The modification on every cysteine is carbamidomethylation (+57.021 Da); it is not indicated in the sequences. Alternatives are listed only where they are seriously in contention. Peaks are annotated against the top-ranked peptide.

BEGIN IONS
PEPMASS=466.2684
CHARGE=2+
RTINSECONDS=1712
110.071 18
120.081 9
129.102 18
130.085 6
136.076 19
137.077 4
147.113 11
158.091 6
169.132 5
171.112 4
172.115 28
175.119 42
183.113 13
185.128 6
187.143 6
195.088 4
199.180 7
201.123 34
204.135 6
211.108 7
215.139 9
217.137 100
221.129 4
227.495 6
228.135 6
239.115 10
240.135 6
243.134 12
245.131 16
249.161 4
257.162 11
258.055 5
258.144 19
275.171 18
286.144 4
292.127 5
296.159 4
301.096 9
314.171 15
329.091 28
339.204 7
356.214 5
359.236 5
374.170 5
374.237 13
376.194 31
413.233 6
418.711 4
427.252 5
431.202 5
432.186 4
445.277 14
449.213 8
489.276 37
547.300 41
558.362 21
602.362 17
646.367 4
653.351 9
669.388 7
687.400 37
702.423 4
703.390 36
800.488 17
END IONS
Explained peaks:
| m/z | ion |
|---|---|
| 147.113 | y1+ +K |
| 275.171 | y2+ +Q |
| 374.237 | y3+ +V |
| 445.277 | y4+ +A |
| 558.362 | y5+ +L |
| 687.400 | y6+ +E |
| 800.488 | y7+ +L |
| 245.131 | b2+ +ML |
| 374.170 | b3+ +E |
| 129.102 | y1-H2O+ |
| 130.085 | y1-NH3+ |
| 257.162 | y2-H2O+ |
| 258.144 | y2-NH3+ |
| 669.388 | y6-H2O+ |
| 217.137 | a2+ |
| 296.159 | ELA-H2O internal |
| 314.171 | ELA internal |
| 427.252 | LELA internal |
Top candidate: MLELAVQK (98%)
Calculated monoisotopic mass: 930.5208 Da
Error: +1.5 ppm
Share of listed intensity explained: 38%
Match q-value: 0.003
Protein's organism: Bos taurus

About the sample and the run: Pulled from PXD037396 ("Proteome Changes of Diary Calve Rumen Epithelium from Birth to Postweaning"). Sample source (organism): Bos taurus. Recorded for this sample: strain: Holstein; material: rumen epithelium. The digestion used trypsin. Spectra were acquired by HCD fragmentation; the instrument was Q Exactive HF.